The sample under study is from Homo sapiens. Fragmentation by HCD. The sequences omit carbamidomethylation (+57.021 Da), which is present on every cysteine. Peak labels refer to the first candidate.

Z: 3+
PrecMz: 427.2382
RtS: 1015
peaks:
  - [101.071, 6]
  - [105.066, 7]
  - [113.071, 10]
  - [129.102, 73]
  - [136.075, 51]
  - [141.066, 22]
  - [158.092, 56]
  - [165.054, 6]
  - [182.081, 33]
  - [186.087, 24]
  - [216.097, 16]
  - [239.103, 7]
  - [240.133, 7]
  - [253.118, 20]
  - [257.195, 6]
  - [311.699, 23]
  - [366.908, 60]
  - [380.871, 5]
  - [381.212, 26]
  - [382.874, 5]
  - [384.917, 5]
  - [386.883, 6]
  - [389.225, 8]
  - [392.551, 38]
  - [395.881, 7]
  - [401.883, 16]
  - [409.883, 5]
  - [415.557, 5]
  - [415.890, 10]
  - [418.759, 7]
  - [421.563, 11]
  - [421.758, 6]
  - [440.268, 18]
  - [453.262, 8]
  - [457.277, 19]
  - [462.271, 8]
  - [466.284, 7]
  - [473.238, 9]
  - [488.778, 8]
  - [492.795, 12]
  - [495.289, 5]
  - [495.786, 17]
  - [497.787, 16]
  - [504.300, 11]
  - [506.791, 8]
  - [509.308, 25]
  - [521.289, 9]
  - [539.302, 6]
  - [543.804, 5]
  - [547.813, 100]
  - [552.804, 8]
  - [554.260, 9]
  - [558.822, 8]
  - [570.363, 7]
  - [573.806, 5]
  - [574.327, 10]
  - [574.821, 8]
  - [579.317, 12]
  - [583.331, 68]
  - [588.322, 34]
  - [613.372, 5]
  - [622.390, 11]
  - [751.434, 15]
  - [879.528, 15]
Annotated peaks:
ion	m/z
y9^2+	547.81
y10^2+	583.33
a2	158.09
imm Y	136.08
y1	182.08
y3	381.21
y4	509.31
b2	186.09
y5^2+	311.70
y2	253.12
y7^2+	440.27
y8-NH3^2+	495.79
int(SQ)	216.10
y7	879.53
y6	751.43
p-NH3^3+	421.56
y8^2+	504.30
y5	622.39
y10-H2O^2+	574.33
int(SQKE)	473.24
y10^3+	389.23
y10-NH3^2+	574.82
imm Q	101.07
int(KK)	257.20
y9-NH3^2+	539.30
y8-H2O^2+	495.29
Possible identities:
1. NASQKEIKKAY 0.99
PTMs: none
Monoisotopic mass: 1278.6932 Da
Bond coverage: 10 of 10
Organism: Homo sapiens
Neutral mass: 1278.693 Da
Residues whose order the peaks leave open: none